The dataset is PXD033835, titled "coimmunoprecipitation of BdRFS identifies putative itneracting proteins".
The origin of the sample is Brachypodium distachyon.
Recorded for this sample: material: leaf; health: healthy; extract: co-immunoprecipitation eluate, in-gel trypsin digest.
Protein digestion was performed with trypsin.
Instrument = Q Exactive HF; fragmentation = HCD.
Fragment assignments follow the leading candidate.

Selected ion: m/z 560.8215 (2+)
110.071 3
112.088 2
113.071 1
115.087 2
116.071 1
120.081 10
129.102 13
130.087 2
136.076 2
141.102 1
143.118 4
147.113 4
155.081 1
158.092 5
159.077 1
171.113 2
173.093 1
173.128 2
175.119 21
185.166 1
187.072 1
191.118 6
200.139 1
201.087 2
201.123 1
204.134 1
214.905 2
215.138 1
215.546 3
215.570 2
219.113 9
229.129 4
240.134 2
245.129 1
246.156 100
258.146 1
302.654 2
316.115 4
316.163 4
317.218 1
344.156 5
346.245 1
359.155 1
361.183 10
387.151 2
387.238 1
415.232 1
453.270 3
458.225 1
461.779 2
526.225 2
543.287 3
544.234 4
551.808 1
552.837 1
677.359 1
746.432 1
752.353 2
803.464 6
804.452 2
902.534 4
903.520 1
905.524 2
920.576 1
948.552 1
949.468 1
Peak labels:
ion	m/z
y1 +K	147.113
y3 +AK	346.245
y7	746.432
y8 +G	803.464
y9 +V	902.534
b2 +FA	219.113
y1-H2O	129.102
y1-NH3	130.087
a2	191.118
precursor-H2O++	551.808
F immonium	120.081
Assignment: FAVGTEAVAKK [0.99]
PTMs: none
Theoretical neutral mass: 1119.6288 Da
Precursor error: -0.3 ppm
From protein: Phosphoglycerate kinase (LOC100831948, I1HI25)
Position in protein: 405-415
Protein's organism: Brachypodium distachyon
Precursor neutral mass: 1119.628 Da
Residues the ladder does not order: F1-A2, T5-V8, A9-K10